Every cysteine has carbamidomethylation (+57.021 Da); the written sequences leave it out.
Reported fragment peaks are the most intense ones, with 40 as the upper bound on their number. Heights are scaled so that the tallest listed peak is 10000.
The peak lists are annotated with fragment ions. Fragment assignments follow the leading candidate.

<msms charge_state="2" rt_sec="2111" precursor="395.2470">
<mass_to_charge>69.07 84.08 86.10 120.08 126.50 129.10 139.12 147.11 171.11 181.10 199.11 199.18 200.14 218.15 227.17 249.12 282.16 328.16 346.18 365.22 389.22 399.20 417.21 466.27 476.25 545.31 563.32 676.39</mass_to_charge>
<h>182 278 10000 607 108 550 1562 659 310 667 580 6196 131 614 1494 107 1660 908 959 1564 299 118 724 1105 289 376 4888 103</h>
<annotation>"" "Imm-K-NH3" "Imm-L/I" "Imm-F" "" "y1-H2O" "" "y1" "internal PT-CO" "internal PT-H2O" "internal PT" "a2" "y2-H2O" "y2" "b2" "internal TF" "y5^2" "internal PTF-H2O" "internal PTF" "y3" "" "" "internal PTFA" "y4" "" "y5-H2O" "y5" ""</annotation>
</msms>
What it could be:
1) ILPTFAK, near certain
Precursor mass error: -0.2 ppm
Explained intensity: 93%
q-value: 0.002
From protein: PABS domain-containing protein (SMACR_06606, A0A8S8ZQ55)
Taxon: Sordaria macrospora
Termini: one end was not made by the enzyme
Residues the ladder does not order: none

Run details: The specimen is from Sordaria macrospora. Experimental condition: strain: R19027 (wild type); genotype: wild type; genome: PRJNA391581; material: mycelium; time: 7 days; medium: BMM liquid medium; method: trypsin digestion, pH 8. Digestion enzyme: trypsin.